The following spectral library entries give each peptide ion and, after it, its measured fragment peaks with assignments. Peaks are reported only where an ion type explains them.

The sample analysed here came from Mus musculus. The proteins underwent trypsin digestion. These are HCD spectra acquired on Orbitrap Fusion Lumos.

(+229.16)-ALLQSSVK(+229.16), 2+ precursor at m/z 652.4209
230.170  95 "whole tag"
273.212  18 "a1"
301.207  32 "b1"
376.276  100 "y1"
386.297  10 "a2"
414.291  28 "b2"
475.343  6 "y2"
527.376  25 "b3"
562.378  11 "y3"
643.419  7 "prec-H2O++"
643.909  7 "prec-NH3++"
649.409  20 "y4"
655.434  17 "b4"
742.463  8 "b5"
777.466  15 "y5"
829.499  15 "b6"
890.552  17 "y6"
1003.637  12 "y7"
Probability correct: 99%

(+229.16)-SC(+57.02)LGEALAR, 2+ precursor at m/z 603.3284
157.133  3 "AL-CO internal"
158.092  11 "y1-NH3"
175.119  52 "y1"
185.128  4 "AL internal"
187.071  7 "GE internal"
229.130  15 "y2-NH3"
230.170  43 "whole tag"
246.127  4 "C(+57.02)L-CO internal"
246.156  7 "y2"
258.108  6 "GEA internal"
274.122  3 "C(+57.02)L internal"
289.207  7 "a1"
317.202  11 "b1"
331.144  3 "C(+57.02)LG internal"
342.214  6 "y3-NH3"
359.240  3 "y3"
371.193  3 "LGEA internal"
413.251  4 "y4-NH3"
430.278  32 "y4"
449.238  8 "a2"
460.185  2 "C(+57.02)LGE internal"
477.233  21 "b2"
562.322  11 "a3"
590.317  21 "b3"
594.325  6 "prec-H2O++"
594.818  3 "prec-NH3++"
616.342  18 "y6"
647.339  30 "b4"
729.426  12 "y7"
748.386  22 "a5"
776.381  98 "b5"
819.423  14 "a6"
829.408  4 "b6-H2O"
847.418  100 "b6"
872.430  2 "y8-NH3"
889.456  20 "y8"
932.507  9 "a7"
960.502  31 "b7"
1003.545  2 "a8"
1031.533  11 "b8"
Probability correct: 98%

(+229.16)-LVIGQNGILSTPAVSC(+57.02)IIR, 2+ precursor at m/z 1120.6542
175.119  16 "y1"
230.170  100 "whole tag"
271.177  4 "y2-NH3"
285.156  4 "NGI internal"
315.260  22 "a1"
343.255  48 "b1"
361.155  4 "SC(+57.02)I internal"
414.328  5 "a2"
442.323  48 "b2"
527.412  4 "a3"
555.408  21 "b3"
612.429  12 "b4"
648.353  4 "y5"
712.493  7 "a5"
740.486  9 "b5"
747.421  5 "y6"
854.530  6 "b6"
894.529  16 "b7-NH3"
898.485  9 "y8-NH3"
911.552  17 "b7"
915.509  20 "y8"
996.646  4 "a8"
1016.557  11 "y9"
1024.636  13 "b8"
1103.592  18 "y10"
1109.724  5 "a9"
1112.144  8 "prec-NH3++"
1137.722  9 "b9"
1206.740  4 "b10-H2O"
1216.675  18 "y11"
1224.752  9 "b10"
1307.796  4 "b11-H2O"
1325.799  4 "b11"
1329.757  8 "y12"
1386.778  14 "y13"
1500.822  15 "y14"
1628.875  6 "y15"
1668.871  7 "y16-NH3"
1685.904  41 "y16"
1798.987  20 "y17"
1898.057  11 "y18"
Probability correct: 99%

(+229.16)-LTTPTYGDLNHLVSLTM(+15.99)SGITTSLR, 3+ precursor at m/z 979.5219
136.076  13 "immonium Y"
175.119  13 "y1"
201.123  4 "SL internal"
223.155  8 "HL-CO internal"
224.114  7 "NH-CO internal"
230.170  42 "whole tag"
251.150  8 "HL internal"
252.109  6 "NH internal"
315.259  9 "a1"
336.119  5 "YGD internal"
343.255  18 "b1"
365.193  9 "LNH internal"
375.235  6 "y3"
444.302  17 "b2"
476.283  8 "y4"
517.355  5 "a3"
527.339  7 "b3-H2O"
534.220  10 "PTYGD internal"
545.350  50 "b3"
577.331  5 "y5"
712.871  4 "b11-H2O++"
713.367  9 "b11-NH3++"
715.455  4 "a5"
721.878  40 "b11++"
725.440  9 "b5-H2O"
743.450  30 "b5"
747.436  13 "y7"
769.911  6 "b12-NH3++"
778.420  13 "b12++"
778.921  16 "b12++ 13C"
827.954  6 "b13++"
828.456  10 "b13++ 13C"
834.468  15 "y8"
862.469  6 "b14-H2O++"
862.965  9 "b14-NH3++"
878.519  7 "a6"
906.508  22 "b6"
917.505  19 "y9-CH4SO"
963.536  9 "b7"
981.502  4 "y9"
1018.553  35 "y10-CH4SO"
1078.561  87 "b8"
1082.551  7 "y10"
1131.636  18 "y11-CH4SO"
1191.645  29 "b9"
1195.634  4 "y11"
1218.669  82 "y12-CH4SO"
1277.692  11 "a10"
1282.668  17 "y12"
1287.685  5 "b10-H2O"
1305.688  100 "b10"
1317.737  76 "y13-CH4SO"
1381.733  14 "y13"
1430.821  33 "y14-CH4SO"
1431.824  33 "y14-CH4SO 13C"
1567.881  6 "y15-CH4SO"
Probability correct: 99%

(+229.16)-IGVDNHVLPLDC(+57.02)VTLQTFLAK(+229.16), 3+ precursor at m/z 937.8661
120.081  2 "immonium F"
183.149  9 "LP-CO internal"
211.144  6 "LP internal"
212.103  3 "QT-H2O internal"
230.113  2 "QT internal"
230.170  24 "whole tag"
252.109  2 "NH internal"
276.065  5 "DC(+57.02) internal"
315.259  2 "a1"
326.171  24 "PLD internal"
343.143  3 "C(+57.02)VT-H2O internal"
343.197  7 "TLQ internal"
343.254  6 "b1"
361.154  3 "C(+57.02)VT internal"
375.133  2 "DC(+57.02)V internal"
376.275  33 "y1"
400.275  4 "b2"
424.728  3 "b6-NH3++"
433.240  63 "b6++"
439.254  3 "LPLD internal"
447.313  43 "y2"
471.349  3 "a3"
482.774  24 "b7++"
486.201  16 "PLDC(+57.02) internal"
499.344  6 "b3"
539.316  16 "b8++"
560.396  29 "y3"
585.270  5 "PLDC(+57.02)V internal"
614.370  47 "b4"
644.384  3 "b10++"
644.885  3 "b10++ 13C"
686.318  3 "PLDC(+57.02)VT internal"
700.418  5 "a5"
701.897  8 "b11++"
702.399  9 "b11++ 13C"
707.465  33 "y4"
728.413  100 "b5"
781.912  5 "b12++"
782.414  7 "b12++ 13C"
808.512  34 "y5"
831.451  5 "b13++"
837.477  20 "a6"
848.451  3 "b6-NH3"
865.472  60 "b6"
872.965  6 "b14-H2O++"
873.467  9 "b14-H2O++ 13C"
918.555  4 "y6-H2O"
919.543  11 "y6-NH3"
947.517  4 "b7-NH3"
964.540  51 "b7"
1049.648  14 "y7"
1059.612  2 "b8-H2O"
1060.602  3 "b8-NH3"
1077.624  51 "b8"
1150.702  20 "y8"
1249.770  2 "y9"
1250.771  3 "y9 13C"
1402.791  4 "b11"
1734.959  5 "y13"
1735.963  6 "y13 13C"
Probability correct: 99%

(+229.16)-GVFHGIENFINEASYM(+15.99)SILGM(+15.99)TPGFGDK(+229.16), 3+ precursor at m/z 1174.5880
120.081  3 "immonium F"
136.076  2 "immonium Y"
217.064  2 "M(+15.99)S-H2O internal"
230.170  14 "whole tag"
235.075  4 "M(+15.99)S internal"
244.093  5 "EN internal"
287.192  3 "b1"
297.119  2 "NEA-H2O internal"
311.107  3 "YM(+15.99) internal"
315.130  4 "NEA internal"
335.698  4 "b4++"
348.159  3 "M(+15.99)SI internal"
358.265  4 "a2"
364.208  14 "b5++"
375.202  2 "NFI internal"
376.276  39 "y1"
380.127  5 "SYM(+15.99)-H2O internal"
386.260  9 "b2"
398.138  3 "SYM(+15.99) internal"
420.750  4 "b6++"
425.237  3 "y6++"
474.199  2 "PGFGD internal"
485.272  10 "b7++"
491.303  6 "y2"
505.334  4 "a3"
533.329  15 "b3"
542.293  31 "b8++"
548.324  22 "y3"
606.824  2 "b9-H2O++"
615.828  40 "b9++"
642.392  8 "a4"
670.388  23 "b4"
672.370  13 "b10++"
695.393  9 "y4"
720.880  3 "b11-NH3++"
727.409  16 "b5"
729.391  15 "b11++"
752.414  14 "y5"
785.401  4 "b12-NH3++"
793.913  22 "b12++"
812.499  8 "a6"
820.922  5 "b13-NH3++"
829.431  14 "b13++"
831.456  3 "y6-H2O"
840.493  18 "b6"
849.467  100 "y6"
863.942  19 "b14-H2O++"
872.946  6 "b14++"
932.503  3 "y7-H2O"
933.494  3 "y7-NH3"
941.541  2 "a7"
945.474  4 "b15-H2O++"
950.515  19 "y7"
969.536  16 "b7"
1027.998  3 "b16++"
1033.552  8 "y8-CH4SO"
1062.507  4 "b17-H2O++"
1083.579  20 "b8"
1090.573  35 "y9-CH4SO"
1097.548  4 "y8"
1154.572  11 "y9"
1202.652  11 "a9"
1203.657  28 "y10-CH4SO"
1230.648  22 "b9"
1267.656  9 "y10"
1315.735  4 "a10"
1316.743  5 "y11-CH4SO"
1343.732  20 "b10"
1403.774  5 "y12-CH4SO"
1457.774  10 "b11"
1558.820  2 "a12"
1586.815  9 "b12"
1657.854  6 "b13"
1726.871  3 "b14-H2O"
1727.878  3 "b14-H2O 13C"
1744.881  3 "b14"
1745.888  3 "b14 13C"
Probability correct: 99%